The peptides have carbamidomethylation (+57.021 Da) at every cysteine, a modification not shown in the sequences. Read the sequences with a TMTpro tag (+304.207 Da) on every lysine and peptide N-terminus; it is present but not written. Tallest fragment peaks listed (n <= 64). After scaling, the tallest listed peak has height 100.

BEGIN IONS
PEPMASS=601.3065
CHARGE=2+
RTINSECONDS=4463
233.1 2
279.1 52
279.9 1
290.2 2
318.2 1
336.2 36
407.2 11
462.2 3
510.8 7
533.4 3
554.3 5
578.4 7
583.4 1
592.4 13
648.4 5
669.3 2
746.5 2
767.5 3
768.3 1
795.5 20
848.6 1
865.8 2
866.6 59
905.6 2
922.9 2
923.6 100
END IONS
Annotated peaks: 279.1: y2+; 318.2: y3-H2O+; 336.2: y3+; 407.2: y4+; 533.4: b2+; 554.3: y5+; 592.4: p-H2O++; 648.4: b3+; 669.3: y6+; 767.5: a4+; 795.5: b4+; 866.6: b5+; 923.6: b6+
Top hit: EVDFAGPY - high
Molecular formula: C50[13C]7H81N9[15N]2O17
Intensity explained: 90%
Protein: Glutamate-binding protein (DEJ46_10400, A0A5P2AML5)
Residues: 113-120
Neutral mass: 1200.598 Da
Cleavage: one end was not made by the enzyme
Order taken from the database: E1-V2, P7-Y8

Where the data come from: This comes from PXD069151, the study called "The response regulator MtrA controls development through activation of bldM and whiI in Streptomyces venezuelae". The analysed material came from Streptomyces venezuelae. Mycelium from 5-day agar colonies lysed (SDS, French press, boiling), methanol/chloroform precipitated, trypsin digested, TMT16plex (12 channels) labelled, pooled, high-pH reversed-phase fractionated, analysed on Orbitrap Eclipse with RTS. Enzyme used for proteolysis: trypsin. The fragmentation method was CID, and the measurements were made on Orbitrap Eclipse. Fragment masses are of low resolution, good to about 0.5 m/z.